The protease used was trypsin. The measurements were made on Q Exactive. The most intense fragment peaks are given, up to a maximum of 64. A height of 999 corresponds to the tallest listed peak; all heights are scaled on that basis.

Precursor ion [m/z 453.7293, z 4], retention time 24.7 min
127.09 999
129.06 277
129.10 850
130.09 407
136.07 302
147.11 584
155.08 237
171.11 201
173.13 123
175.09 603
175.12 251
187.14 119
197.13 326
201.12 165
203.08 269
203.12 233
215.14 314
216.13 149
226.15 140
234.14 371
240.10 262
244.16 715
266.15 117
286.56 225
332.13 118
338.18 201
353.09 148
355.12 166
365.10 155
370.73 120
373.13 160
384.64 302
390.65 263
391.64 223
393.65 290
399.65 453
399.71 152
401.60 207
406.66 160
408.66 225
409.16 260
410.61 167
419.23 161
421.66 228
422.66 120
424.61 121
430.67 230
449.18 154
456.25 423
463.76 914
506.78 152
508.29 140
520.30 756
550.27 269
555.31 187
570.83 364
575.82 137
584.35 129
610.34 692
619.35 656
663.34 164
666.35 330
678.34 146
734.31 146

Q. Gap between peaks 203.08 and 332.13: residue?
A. A gap of 129.05 fits glutamate (E), residue mass 129.04.

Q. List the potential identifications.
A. AMEQDPTIGERPSRPK
Match confidence: 99%

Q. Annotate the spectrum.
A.
* 129.10 = y1-H2O
* 130.09 = y1-NH3
* 147.11 = y1
* 175.09 = a2
* 203.08 = b2
* 226.15 = y2-H2O
* 244.16 = y2
* 332.13 = b3
* 355.12 = internal EQD-H2O
* 370.73 = y6^2
* 373.13 = internal EQD
* 456.25 = internal IGER
* 463.76 = y8^2
* 520.30 = y9^2
* 570.83 = y10^2
* 584.35 = y5
* 610.34 = y11-H2O^2
* 619.35 = y11^2

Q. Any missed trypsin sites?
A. No missed sites.

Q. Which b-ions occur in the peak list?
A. b2 and b3.

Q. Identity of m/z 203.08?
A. Ion b2 is the peak at m/z 203.08: the first 2 residues (AM), charge 1+.

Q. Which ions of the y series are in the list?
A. y1, y2, y5, y6, y8, y9, y10 and y11.